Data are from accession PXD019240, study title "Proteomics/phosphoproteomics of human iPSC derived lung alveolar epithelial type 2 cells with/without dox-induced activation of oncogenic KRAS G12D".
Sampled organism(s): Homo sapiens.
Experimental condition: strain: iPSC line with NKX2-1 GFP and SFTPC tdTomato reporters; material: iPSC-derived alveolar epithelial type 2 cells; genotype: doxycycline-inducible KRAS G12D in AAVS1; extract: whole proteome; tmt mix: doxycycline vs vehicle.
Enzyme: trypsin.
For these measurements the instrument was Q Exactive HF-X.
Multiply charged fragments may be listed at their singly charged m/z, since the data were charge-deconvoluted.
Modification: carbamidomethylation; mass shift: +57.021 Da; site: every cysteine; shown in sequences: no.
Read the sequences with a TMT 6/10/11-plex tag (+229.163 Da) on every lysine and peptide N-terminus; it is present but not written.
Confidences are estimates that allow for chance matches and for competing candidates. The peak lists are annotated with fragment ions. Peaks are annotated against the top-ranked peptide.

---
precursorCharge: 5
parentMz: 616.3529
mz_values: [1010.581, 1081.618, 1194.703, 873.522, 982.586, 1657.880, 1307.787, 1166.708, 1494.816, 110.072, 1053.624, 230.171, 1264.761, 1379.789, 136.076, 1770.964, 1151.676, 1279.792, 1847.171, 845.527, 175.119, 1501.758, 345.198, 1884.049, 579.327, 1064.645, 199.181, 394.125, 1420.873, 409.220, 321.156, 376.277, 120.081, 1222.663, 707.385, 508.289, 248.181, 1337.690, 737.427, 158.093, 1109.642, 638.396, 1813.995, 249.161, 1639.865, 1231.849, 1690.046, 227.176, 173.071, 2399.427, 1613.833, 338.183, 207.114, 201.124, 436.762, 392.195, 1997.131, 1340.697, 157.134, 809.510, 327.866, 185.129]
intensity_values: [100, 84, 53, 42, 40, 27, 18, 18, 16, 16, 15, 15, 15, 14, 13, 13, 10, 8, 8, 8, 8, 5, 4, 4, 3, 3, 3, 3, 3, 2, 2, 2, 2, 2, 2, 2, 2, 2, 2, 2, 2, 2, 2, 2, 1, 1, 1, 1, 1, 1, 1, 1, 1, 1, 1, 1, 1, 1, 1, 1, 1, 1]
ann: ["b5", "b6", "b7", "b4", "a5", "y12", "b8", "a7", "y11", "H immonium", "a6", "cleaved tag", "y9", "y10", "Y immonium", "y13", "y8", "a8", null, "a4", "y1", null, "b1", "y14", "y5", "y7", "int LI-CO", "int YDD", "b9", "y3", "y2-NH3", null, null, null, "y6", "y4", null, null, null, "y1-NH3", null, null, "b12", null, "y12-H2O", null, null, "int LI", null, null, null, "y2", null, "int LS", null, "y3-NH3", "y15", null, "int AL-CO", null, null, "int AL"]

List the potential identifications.
DNGKHALIIYDDLSKQAVAYR (near certain, 99%)